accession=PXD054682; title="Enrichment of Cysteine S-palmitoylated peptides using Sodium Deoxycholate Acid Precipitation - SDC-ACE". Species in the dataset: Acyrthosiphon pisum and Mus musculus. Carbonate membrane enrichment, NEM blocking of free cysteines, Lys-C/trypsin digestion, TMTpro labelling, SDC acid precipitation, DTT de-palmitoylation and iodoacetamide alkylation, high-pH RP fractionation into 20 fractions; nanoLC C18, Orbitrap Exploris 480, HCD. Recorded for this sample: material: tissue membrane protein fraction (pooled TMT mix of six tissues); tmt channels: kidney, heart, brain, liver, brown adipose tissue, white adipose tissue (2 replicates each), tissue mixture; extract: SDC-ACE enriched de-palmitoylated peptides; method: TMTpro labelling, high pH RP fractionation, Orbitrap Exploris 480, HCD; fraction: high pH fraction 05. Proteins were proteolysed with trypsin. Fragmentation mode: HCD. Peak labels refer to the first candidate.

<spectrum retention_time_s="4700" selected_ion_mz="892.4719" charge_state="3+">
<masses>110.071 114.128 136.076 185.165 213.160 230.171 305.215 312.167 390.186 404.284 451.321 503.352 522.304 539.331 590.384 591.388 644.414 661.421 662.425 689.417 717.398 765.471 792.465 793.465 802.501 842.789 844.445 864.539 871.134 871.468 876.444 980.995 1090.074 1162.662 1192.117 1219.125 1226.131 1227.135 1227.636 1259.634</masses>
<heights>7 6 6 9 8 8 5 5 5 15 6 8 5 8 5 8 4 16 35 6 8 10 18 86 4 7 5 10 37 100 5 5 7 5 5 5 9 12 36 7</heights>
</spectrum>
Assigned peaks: 871.468 is prec-64^3 13C, 871.134 is prec-64^3, 661.421 is a4, 539.331 is y5, 689.417 is b4, 590.384 is a3, 305.215 is intact tag, 1162.662 is y11-64, 312.167 is y3-17, 522.304 is y5-17, 802.501 is b5
Best hit: [+304.2071]-EALALC[+57.0215]TDRDLQEM[+15.9949]GIPLGPR
Confidence: 60%
Other contenders: none close
Observed mass: 2674.394 Da